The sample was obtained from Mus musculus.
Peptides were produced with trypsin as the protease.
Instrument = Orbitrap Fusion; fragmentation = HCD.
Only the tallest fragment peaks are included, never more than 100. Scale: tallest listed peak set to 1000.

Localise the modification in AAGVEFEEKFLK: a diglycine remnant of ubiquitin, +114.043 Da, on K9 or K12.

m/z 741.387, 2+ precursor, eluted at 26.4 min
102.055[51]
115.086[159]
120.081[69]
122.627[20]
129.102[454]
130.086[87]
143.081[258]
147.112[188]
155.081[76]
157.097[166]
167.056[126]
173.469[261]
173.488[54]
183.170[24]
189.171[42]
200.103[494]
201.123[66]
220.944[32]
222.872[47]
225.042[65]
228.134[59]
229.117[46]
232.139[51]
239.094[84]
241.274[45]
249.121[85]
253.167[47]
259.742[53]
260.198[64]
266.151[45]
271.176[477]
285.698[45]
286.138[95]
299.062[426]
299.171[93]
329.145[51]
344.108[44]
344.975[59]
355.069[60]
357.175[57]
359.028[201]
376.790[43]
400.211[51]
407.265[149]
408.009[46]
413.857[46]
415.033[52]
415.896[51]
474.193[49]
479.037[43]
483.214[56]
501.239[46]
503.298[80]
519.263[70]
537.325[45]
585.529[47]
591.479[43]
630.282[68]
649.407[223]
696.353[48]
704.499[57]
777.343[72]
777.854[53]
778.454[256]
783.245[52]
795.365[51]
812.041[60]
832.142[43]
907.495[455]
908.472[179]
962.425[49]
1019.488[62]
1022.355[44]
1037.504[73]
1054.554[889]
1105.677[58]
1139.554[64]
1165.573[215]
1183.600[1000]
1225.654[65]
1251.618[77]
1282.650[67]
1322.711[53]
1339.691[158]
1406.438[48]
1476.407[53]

A fit to y1 at 147.112, y2 at 260.198 and y3 at 407.265 is obtained with K9 and not with K12. The site of modification is K9; the peptide is AAGVEFEEK[GG]FLK.

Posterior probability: 99%
Fragment annotation: y8 1183.600; y7 1054.554; b3 200.103; a4 271.176; y6 907.495; y1-18 129.102; b2 143.081; y5 778.454; y4 649.407; y8-18 1165.573; y1 147.112; int GV 157.097; a2 115.086; y10 1339.691; y3 407.265; int GVE 286.138; b4 299.171; y1-17 130.086; int K[GG]FL 503.298; y7-17^2+ 519.263; imm(F) 120.081; y9 1282.650; int VE-28 201.123; y2 260.198; int AGV 228.134; int AGVE 357.175; imm(E) 102.055; int VE 229.117